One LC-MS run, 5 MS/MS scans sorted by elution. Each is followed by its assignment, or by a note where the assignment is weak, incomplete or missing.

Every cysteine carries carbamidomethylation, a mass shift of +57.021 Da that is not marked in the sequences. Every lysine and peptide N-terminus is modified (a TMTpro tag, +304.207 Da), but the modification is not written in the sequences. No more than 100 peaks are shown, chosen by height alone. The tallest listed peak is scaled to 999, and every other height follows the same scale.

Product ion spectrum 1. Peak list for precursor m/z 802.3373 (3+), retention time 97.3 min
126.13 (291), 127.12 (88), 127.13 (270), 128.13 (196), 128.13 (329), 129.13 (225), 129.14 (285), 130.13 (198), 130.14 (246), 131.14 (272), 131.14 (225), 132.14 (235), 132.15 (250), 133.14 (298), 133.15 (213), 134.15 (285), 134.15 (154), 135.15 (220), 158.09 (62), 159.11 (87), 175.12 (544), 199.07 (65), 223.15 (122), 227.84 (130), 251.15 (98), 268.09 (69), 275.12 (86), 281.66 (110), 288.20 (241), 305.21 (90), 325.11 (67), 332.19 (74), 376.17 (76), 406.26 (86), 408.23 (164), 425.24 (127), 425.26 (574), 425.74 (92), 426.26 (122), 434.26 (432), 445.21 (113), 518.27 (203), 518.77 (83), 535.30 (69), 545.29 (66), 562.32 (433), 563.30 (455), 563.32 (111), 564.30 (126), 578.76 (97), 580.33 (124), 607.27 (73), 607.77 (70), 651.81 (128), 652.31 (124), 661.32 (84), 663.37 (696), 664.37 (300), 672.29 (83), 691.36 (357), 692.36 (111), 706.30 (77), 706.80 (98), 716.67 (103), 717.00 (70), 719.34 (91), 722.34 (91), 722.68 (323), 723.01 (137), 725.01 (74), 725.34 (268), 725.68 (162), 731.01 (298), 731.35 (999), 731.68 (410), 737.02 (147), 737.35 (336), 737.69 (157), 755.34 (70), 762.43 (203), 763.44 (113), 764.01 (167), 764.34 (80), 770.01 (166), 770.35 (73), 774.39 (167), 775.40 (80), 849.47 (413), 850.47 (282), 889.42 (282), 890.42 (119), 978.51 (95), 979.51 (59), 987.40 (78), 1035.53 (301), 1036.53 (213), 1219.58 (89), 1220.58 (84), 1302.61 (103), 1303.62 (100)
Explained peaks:
- 175.12: y1+ +R
- 288.20: y2+ +I
- 425.26: y3+ +H
- 562.32: y4+ +H
- 281.66: y4++
- 663.37: y5+ +T
- 332.19: y5++
- 762.43: y6+ +V
- 849.47: y7+ +S
- 425.24: y7++
- 978.51: y8+ +E
- 1035.53: y9+ +G
- 518.27: y9++
- 434.26: b1+ +E
- 563.30: b2+ +E
- 691.36: b3+ +Q
- 987.40: b5+ +T(ph)D
- 158.09: y1-NH3+
- 408.23: y3-NH3+
- 1219.58: y11-H3PO4+
- 545.29: b2-H2O+
- 774.39: b4-H3PO4+
- 889.42: b5-H3PO4+
- 406.26: a1+
- 535.30: a2+
- 223.15: HI-CO internal
- 251.15: HI internal
- 275.12: HH internal
- 376.17: THH internal
- 305.21: cleaved tag
- 126.13: reporter
- 127.12: reporter
- 127.13: reporter
- 128.13: reporter
- 128.13: reporter
- 129.13: reporter
- 129.14: reporter
- 130.13: reporter
- 130.14: reporter
- 131.14: reporter
- 131.14: reporter
- 132.14: reporter
- 132.15: reporter
- 133.14: reporter
- 133.15: reporter
- 134.15: reporter
- 134.15: reporter
- 135.15: reporter
- 425.74: y7++ iso1
- 426.26: y3+ iso1
- 518.77: y9++ iso1
- 563.32: y4+ iso1
- 564.30: b2+ iso1
- 664.37: y5+ iso1
- 692.36: b3+ iso1
- 763.44: y6+ iso1
- 775.40: b4-H3PO4+ iso1
- 850.47: y7+ iso1
- 890.42: b5-H3PO4+ iso1
- 979.51: y8+ iso1
- 1036.53: y9+ iso1
- 1220.58: y11-H3PO4+ iso1
Best match: EEQT(ph)DTS(ph)DGESVTHHIR [high]
PTMs: phosphorylation on T4 and phosphorylation on S7 | Explained intensity: 69%

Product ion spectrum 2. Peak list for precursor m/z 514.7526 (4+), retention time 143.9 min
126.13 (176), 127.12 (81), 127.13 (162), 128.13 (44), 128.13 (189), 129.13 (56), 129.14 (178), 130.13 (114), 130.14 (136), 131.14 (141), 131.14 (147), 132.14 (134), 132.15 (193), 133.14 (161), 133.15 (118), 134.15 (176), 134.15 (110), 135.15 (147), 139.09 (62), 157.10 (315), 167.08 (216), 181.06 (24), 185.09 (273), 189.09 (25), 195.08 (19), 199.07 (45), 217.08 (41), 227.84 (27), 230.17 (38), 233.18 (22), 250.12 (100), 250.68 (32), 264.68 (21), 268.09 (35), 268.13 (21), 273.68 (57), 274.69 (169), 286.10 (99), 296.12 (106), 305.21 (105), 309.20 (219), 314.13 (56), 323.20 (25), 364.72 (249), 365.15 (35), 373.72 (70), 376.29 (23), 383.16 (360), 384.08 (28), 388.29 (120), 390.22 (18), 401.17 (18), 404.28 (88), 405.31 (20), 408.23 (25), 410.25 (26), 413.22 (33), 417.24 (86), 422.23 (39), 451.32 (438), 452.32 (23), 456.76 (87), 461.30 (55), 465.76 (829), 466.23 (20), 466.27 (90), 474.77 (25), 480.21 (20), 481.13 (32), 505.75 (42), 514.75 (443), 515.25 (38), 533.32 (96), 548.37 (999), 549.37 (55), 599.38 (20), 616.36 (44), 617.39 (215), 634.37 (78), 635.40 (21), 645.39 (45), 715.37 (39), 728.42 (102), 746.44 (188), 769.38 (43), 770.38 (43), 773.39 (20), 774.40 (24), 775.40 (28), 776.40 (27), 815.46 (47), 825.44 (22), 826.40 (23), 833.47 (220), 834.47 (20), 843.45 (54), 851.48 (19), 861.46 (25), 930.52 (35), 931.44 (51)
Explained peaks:
- 451.32: y1+ +K
- 548.37: y2+ +P
- 274.69: y2++
- 715.37: y3+ +S(ph)
- 931.44: y5+ +SE
- 466.23: y5++
- 404.28: b1+ +V
- 533.32: b2+ +E
- 634.37: b3+ +T
- 617.39: y3-H3PO4+
- 309.20: y3-H3PO4++
- 746.44: y4-H3PO4+
- 826.40: y4-H2O+
- 373.72: y4-H3PO4++
- 833.47: y5-H3PO4+
- 417.24: y5-H3PO4++
- 465.76: y6-H3PO4++
- 505.75: y6-H2O++
- 616.36: b3-H2O+
- 930.52: b6-H3PO4+
- 376.29: a1+
- 514.75: precursor++++
- 157.10: PS-CO internal
- 167.08: PS-H2O internal
- 185.09: PS internal
- 189.09: SE-CO internal
- 199.07: SE-H2O internal
- 217.08: SE internal
- 296.12: PSE-H2O internal
- 314.13: PSE internal
- 384.08: SES(ph) internal
- 481.13: PSES(ph) internal
- 305.21: cleaved tag
- 126.13: reporter
- 127.12: reporter
- 127.13: reporter
- 128.13: reporter
- 128.13: reporter
- 129.13: reporter
- 129.14: reporter
- 130.13: reporter
- 130.14: reporter
- 131.14: reporter
- 131.14: reporter
- 132.14: reporter
- 132.15: reporter
- 133.14: reporter
- 133.15: reporter
- 134.15: reporter
- 134.15: reporter
- 135.15: reporter
- 452.32: y1+ iso1
- 466.27: y6-H3PO4++ iso1
- 549.37: y2+ iso1
- 834.47: y5-H3PO4+ iso1
Best match: VETVS(ph)QPSES(ph)PK [fairly high]
PTMs: phosphorylation on S5 and phosphorylation on S10 | Explained intensity: 78%

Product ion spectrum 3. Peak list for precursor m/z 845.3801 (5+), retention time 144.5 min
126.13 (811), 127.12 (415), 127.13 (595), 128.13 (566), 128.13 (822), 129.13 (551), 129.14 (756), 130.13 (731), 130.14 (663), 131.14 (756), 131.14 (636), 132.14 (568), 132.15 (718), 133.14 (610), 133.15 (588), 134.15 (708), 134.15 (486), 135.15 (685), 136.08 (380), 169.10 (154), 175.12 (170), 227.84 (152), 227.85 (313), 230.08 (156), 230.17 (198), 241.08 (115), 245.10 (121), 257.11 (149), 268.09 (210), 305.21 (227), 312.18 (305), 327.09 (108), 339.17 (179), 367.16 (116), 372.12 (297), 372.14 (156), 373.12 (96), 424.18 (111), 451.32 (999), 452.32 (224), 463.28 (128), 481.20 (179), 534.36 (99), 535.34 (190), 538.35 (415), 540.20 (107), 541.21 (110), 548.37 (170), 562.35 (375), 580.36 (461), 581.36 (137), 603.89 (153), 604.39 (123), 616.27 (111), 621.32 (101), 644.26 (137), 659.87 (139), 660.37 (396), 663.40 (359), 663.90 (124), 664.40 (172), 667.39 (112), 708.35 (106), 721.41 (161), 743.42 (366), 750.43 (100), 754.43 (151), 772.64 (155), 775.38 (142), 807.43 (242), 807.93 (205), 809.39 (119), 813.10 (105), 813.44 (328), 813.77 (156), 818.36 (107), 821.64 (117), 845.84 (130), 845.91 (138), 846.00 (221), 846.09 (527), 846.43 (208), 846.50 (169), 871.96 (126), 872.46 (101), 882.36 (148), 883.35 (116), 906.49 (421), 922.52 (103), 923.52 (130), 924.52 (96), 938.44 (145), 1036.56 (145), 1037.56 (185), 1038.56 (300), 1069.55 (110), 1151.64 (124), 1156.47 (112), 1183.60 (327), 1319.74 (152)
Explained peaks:
- 451.32: y1+ +K
- 538.35: y2+ +S
- 667.39: y3+ +E
- 754.43: y4+ +S
- 621.32: b3+ +SND
- 708.35: b4+ +S
- 809.39: b5+ +T
- 938.44: b6+ +E
- 136.08: imm. Y
- 305.21: cleaved tag
- 126.13: reporter
- 127.12: reporter
- 127.13: reporter
- 128.13: reporter
- 128.13: reporter
- 129.13: reporter
- 129.14: reporter
- 130.13: reporter
- 130.14: reporter
- 131.14: reporter
- 131.14: reporter
- 132.14: reporter
- 132.15: reporter
- 133.14: reporter
- 133.15: reporter
- 134.15: reporter
- 134.15: reporter
- 135.15: reporter
- 452.32: y1+ iso1
Best match: SNDSTEQNLSDGT(ph)PM(ox)PDSYPTTPSSTDAATSESK [very low]; alternatively SNDSTEQNLS(ph)DGTPM(ox)PDSYPTTPSSTDAATSESK [very low]; alternatively SNDSTEQNLSDGTPM(ox)PDSYPTT(ph)PSSTDAATSESK [very low]; alternatively SNDSTEQNLSDGTPM(ox)PDSY(ph)PTTPSSTDAATSESK [very low]
These differ only in where the modification sits.

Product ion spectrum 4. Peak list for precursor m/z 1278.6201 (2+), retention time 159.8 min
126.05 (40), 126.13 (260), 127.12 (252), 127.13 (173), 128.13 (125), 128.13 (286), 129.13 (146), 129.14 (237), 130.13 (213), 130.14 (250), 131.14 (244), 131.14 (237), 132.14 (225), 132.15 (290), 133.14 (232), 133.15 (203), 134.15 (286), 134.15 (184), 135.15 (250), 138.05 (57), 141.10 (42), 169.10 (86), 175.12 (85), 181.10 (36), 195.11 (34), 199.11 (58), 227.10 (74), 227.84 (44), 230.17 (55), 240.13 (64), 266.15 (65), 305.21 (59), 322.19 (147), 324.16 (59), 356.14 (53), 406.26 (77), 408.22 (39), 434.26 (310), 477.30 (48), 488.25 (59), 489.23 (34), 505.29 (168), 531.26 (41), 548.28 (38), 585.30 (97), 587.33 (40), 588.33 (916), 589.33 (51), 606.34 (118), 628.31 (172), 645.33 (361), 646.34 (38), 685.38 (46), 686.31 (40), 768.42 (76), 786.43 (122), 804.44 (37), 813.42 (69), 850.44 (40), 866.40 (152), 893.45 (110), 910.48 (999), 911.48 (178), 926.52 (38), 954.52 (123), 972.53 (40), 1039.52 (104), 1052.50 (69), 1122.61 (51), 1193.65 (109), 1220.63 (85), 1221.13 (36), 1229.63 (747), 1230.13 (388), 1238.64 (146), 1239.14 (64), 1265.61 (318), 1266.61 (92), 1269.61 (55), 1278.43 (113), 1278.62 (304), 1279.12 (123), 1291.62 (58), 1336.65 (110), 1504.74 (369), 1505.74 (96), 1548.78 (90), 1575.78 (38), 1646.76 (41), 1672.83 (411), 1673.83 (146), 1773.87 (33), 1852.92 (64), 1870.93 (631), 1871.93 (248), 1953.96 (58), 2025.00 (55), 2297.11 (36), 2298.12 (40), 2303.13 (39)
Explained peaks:
- 175.12: y1+ +R
- 322.19: y2+ +F
- 548.28: y4+ +PE
- 645.33: y5+ +P
- 813.42: y7+ +PA
- 910.48: y8+ +P
- 1039.52: y9+ +E
- 1265.61: y11+ +PE
- 1336.65: y12+ +A
- 1504.74: y14+ +PA
- 1575.78: y15+ +A
- 1672.83: y16+ +P
- 1773.87: y17+ +T
- 1870.93: y18+ +P
- 434.26: b1+ +E
- 505.29: b2+ +A
- 686.31: b3+ +T(ph)
- 1052.50: b7+
- 1291.62: b10+ +PAA
- 1646.76: b13+ +PEE
- 531.26: y4-NH3+
- 628.31: y5-NH3+
- 893.45: y8-NH3+
- 1852.92: y18-H2O+
- 1953.96: y19-H3PO4+
- 2025.00: y20-H3PO4+
- 588.33: b3-H3PO4+
- 685.38: b4-H3PO4+
- 786.43: b5-H3PO4+
- 866.40: b5-H2O+
- 954.52: b7-H3PO4+
- 1122.61: b9-H3PO4+
- 1193.65: b10-H3PO4+
- 1548.78: b13-H3PO4+
- 406.26: a1+
- 477.30: a2+
- 1229.63: precursor-H3PO4++
- 1269.61: precursor-H2O++
- 1278.62: precursor++
- 141.10: PA-CO internal
- 169.10: PA internal
- 181.10: PT-H2O internal
- 195.11: PP internal
- 199.11: PT internal
- 227.10: PE internal
- 240.13: APA internal
- 266.15: PAP internal
- 324.16: EPP internal
- 356.14: PEE internal
- 408.22: PAPAA internal
- 305.21: cleaved tag
- 126.13: reporter
- 127.12: reporter
- 127.13: reporter
- 128.13: reporter
- 128.13: reporter
- 129.13: reporter
- 129.14: reporter
- 130.13: reporter
- 130.14: reporter
- 131.14: reporter
- 131.14: reporter
- 132.14: reporter
- 132.15: reporter
- 133.14: reporter
- 133.15: reporter
- 134.15: reporter
- 134.15: reporter
- 135.15: reporter
- 589.33: b3-H3PO4+ iso1
- 646.34: y5+ iso1
- 911.48: y8+ iso1
- 1230.13: precursor-H3PO4++ iso1
- 1266.61: y11+ iso1
- 1279.12: precursor++ iso1
- 1505.74: y14+ iso1
- 1673.83: y16+ iso1
- 1871.93: y18+ iso1
Best match: EAT(ph)PTPAPAAPEEPPAPPEFR [high]
PTMs: phosphorylation on T3 | Explained intensity: 91%

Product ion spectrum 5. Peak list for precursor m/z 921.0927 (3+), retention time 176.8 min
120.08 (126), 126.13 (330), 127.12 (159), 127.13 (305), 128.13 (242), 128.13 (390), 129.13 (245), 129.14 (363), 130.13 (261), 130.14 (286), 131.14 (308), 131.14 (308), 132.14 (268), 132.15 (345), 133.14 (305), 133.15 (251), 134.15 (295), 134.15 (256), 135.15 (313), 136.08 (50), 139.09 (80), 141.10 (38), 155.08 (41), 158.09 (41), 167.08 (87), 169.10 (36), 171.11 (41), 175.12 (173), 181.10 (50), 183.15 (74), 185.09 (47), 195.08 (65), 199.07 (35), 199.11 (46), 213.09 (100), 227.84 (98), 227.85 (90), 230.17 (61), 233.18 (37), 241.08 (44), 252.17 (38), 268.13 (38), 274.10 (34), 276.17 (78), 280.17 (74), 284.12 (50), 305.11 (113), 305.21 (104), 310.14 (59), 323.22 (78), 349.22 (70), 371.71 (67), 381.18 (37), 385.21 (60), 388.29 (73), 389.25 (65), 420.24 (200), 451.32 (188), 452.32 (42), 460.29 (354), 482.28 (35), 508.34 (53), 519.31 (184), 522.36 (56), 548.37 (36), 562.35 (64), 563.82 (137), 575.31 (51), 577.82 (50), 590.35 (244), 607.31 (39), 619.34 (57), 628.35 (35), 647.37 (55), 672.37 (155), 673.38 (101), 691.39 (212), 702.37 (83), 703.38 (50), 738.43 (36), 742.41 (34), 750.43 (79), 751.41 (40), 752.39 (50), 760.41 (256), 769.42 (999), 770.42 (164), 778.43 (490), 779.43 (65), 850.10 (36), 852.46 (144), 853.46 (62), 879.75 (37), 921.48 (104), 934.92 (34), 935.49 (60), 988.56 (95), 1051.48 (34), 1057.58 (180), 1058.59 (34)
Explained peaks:
- 175.12: y1+ +R
- 276.17: y2+ +T
- 389.25: y3+ +L
- 460.29: y4+ +A
- 575.31: y5+ +D
- 672.37: y6+ +P
- 769.42: y7+ +P
- 385.21: y7++
- 1051.48: y9+ +TT(ph)
- 420.24: b1+ +D
- 519.31: b2+ +V
- 590.35: b3+ +A
- 691.39: b4+ +T
- 778.43: b5+ +S
- 988.56: b7+ +PI
- 158.09: y1-NH3+
- 751.41: y7-H2O+
- 752.39: y7-NH3+
- 852.46: y8-H3PO4+
- 673.38: b4-H2O+
- 760.41: b5-H2O+
- 1057.58: b8-H3PO4+
- 562.35: a3+
- 750.43: a5+
- 167.08: SP-H2O internal
- 171.11: VA internal
- 181.10: PT-H2O internal
- 185.09: SP internal
- 199.11: PT internal
- 213.09: PD internal
- 284.12: PDA internal
- 310.14: PPD internal
- 381.18: PPDA internal
- 305.21: cleaved tag
- 126.13: reporter
- 127.12: reporter
- 127.13: reporter
- 128.13: reporter
- 128.13: reporter
- 129.13: reporter
- 129.14: reporter
- 130.13: reporter
- 130.14: reporter
- 131.14: reporter
- 131.14: reporter
- 132.14: reporter
- 132.15: reporter
- 133.14: reporter
- 133.15: reporter
- 134.15: reporter
- 134.15: reporter
- 135.15: reporter
- 770.42: y7+ iso1
- 779.43: b5+ iso1
- 853.46: y8-H3PO4+ iso1
- 1058.59: b8-H3PO4+ iso1
Best match: DVATSPIS(ph)PTENNTT(ph)PPDALTR [fairly high]
PTMs: phosphorylation on S8 and phosphorylation on T15 | Explained intensity: 79%

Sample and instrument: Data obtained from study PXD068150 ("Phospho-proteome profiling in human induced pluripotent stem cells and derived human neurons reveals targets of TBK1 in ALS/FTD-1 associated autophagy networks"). The sample material stems from Homo sapiens. Sample conditions: method: TMTpro 18-plex, Orbitrap HCD MS2. Protease for the digest: trypsin. The spectra were recorded with HCD fragmentation.